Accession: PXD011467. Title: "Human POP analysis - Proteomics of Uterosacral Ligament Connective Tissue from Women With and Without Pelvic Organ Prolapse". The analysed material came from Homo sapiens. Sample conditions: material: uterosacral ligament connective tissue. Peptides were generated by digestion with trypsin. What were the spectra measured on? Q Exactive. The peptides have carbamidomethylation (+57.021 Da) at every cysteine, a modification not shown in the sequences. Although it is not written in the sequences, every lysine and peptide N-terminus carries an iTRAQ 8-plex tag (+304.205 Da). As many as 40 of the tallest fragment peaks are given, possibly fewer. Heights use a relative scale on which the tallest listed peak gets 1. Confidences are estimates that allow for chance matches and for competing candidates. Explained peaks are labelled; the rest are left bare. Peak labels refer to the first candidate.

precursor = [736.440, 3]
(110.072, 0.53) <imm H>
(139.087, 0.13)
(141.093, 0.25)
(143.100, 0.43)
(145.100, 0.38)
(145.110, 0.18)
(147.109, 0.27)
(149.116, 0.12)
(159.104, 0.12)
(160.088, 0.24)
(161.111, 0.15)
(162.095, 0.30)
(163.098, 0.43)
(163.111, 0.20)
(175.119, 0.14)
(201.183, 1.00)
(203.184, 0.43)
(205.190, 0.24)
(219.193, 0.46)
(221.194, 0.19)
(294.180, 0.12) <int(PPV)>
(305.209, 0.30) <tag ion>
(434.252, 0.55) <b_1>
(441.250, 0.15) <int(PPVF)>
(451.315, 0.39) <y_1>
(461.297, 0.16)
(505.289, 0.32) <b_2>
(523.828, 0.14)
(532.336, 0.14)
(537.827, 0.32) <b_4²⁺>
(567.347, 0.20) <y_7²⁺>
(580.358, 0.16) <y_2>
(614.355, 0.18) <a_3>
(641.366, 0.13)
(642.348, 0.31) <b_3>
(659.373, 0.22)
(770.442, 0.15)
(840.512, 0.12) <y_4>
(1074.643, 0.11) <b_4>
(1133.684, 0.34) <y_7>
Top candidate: EAHKPPVFIEK (probable)
Modifications: only the fixed ones
Monoisotopic mass: 2206.3242 Da
Matched intensity: 39%
Bond coverage: 7 of 10
Precursor neutral mass: 2206.298 Da